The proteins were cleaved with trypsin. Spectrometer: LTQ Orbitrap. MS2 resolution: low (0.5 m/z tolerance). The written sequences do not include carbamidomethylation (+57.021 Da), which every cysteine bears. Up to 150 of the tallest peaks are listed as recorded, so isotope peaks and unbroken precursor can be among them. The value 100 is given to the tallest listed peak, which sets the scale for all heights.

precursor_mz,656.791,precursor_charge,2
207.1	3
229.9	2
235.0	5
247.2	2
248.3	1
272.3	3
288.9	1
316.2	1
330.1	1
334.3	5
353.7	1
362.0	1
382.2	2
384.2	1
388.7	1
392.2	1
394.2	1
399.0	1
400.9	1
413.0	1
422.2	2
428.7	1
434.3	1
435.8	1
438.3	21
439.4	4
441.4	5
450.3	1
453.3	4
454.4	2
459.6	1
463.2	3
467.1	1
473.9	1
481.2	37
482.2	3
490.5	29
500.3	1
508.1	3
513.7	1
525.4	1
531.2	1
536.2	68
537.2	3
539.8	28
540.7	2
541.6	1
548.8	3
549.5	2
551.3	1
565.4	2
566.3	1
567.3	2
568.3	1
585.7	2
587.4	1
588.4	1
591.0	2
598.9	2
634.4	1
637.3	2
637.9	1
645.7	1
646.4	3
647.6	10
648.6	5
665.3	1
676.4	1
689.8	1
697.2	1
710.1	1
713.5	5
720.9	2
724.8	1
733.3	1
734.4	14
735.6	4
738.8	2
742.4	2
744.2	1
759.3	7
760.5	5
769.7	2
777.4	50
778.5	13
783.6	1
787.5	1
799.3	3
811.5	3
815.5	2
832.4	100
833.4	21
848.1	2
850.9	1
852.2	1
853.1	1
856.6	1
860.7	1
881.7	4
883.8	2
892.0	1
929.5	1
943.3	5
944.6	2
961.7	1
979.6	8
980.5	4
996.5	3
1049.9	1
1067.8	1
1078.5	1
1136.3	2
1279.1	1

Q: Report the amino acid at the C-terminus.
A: The residue is arginine (R).

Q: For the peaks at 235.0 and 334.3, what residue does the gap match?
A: A residue mass of 99.1, that of valine (V), matches the observed gap of 99.3.

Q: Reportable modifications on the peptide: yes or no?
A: Yes. Reportable: oxidation on M4 and phosphorylation on S9.

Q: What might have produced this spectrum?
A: SFVM(+15.99)PAQPS(+79.97)PR
Estimated confidence: 99%

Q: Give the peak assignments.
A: 832.4 is y7+, 536.2 is y4+, 777.4 is b7+, 481.2 is b4+, 490.5 is y8++, 539.8 is y9++, 833.4 is y7+ iso1, 438.3 is y4-H3PO4+, 734.4 is y7-H3PO4+, 778.5 is b7+ iso1, 647.6 is prec-H2O++, 979.6 is y8+, 759.3 is b7-H2O+, 235.0 is b2+, 334.3 is b3+, 441.4 is y8-H3PO4++, 943.3 is b9-H3PO4+, 881.7 is y8-H3PO4+, 735.6 is y7-H3PO4+ iso1, 453.3 is a4+, 463.2 is b4-H2O+, 482.2 is b4+ iso1, 646.4 is y5-H2O+, 272.3 is y2+, 537.2 is y4+ iso1, 207.1 is a2+, 422.2 is y3-NH3+

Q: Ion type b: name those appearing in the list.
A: b2, b3, b4 and b7.

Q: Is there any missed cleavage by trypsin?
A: Missed sites: 0.

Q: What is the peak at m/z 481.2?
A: What appears at m/z 481.2 is b4+, namely the first 4 residues (SFVM), charge 1+.